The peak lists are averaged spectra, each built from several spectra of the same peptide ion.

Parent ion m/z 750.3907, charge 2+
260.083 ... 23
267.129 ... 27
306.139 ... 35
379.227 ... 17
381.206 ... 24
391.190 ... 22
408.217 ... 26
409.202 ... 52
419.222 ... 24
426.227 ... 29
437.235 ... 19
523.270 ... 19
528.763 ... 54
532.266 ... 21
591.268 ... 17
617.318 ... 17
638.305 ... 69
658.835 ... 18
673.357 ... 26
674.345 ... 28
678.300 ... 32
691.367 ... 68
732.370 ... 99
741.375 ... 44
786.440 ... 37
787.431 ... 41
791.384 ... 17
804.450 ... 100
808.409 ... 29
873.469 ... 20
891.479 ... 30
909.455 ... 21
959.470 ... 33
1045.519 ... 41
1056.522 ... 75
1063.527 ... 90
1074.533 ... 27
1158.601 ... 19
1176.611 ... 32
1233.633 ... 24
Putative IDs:
#1 QPLSPPALSGDLGTF, 0.99
Calculated monoisotopic mass: 1498.7668 Da
Matched intensity: 73%
Bonds covered: 7 of 14
Order not shown by the fragments: Q1-S4, P5-A7, G10-D11, T14-F15
Annotation: int. SGD at 260.083, y2 at 267.129, y3-H2O at 306.139, int. PPAL at 379.227, b4-H2O at 408.217, b4-NH3 at 409.202, y4-H2O at 419.222, b4 at 426.227, y4 at 437.235, y6-H2O at 591.268, b7-H2O at 673.357, b7-NH3 at 674.345, y7-H2O at 678.300, b7 at 691.367, p-H2O²⁺ at 741.375, b8-H2O at 786.440, b8-NH3 at 787.431, y8-H2O at 791.384, b8 at 804.450, b9-H2O at 873.469, b9 at 891.479, y10-H2O at 959.470, b11-H2O at 1045.519, y11-H2O at 1056.522, b11 at 1063.527, y11 at 1074.533, b12-H2O at 1158.601, b12 at 1176.611, b13 at 1233.633

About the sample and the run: Source organism: Zea mays. Fragment ions were generated by CID.